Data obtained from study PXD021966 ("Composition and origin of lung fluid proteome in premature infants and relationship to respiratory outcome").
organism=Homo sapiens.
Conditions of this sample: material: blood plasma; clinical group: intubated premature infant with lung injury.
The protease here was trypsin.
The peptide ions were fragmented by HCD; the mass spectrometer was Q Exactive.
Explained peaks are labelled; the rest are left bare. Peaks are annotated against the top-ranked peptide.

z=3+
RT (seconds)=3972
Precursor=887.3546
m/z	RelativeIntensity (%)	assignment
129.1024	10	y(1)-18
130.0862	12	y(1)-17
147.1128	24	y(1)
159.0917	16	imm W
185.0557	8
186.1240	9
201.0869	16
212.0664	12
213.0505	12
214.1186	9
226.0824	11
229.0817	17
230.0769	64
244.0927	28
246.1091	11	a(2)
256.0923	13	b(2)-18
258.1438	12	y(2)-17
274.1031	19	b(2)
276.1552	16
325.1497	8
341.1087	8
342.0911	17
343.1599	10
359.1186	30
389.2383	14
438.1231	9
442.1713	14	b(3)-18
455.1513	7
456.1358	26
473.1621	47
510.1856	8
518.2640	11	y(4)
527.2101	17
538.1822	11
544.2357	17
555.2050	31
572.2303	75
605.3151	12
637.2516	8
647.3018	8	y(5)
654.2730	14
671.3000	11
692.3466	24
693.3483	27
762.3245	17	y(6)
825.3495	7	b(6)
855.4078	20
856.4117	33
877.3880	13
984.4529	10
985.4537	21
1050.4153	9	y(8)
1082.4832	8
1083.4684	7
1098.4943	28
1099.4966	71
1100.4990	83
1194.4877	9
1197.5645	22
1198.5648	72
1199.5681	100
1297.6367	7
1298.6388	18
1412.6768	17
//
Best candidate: [+57.0215]-DTWVEHWPEEDEC[+57.0215]QDEENQK - 35%; or D[+57.0215]TWVEHWPEEDEC[+57.0215]QDEENQK - 5%; or anything else - 60%
Precursor neutral mass: 2659.042 Da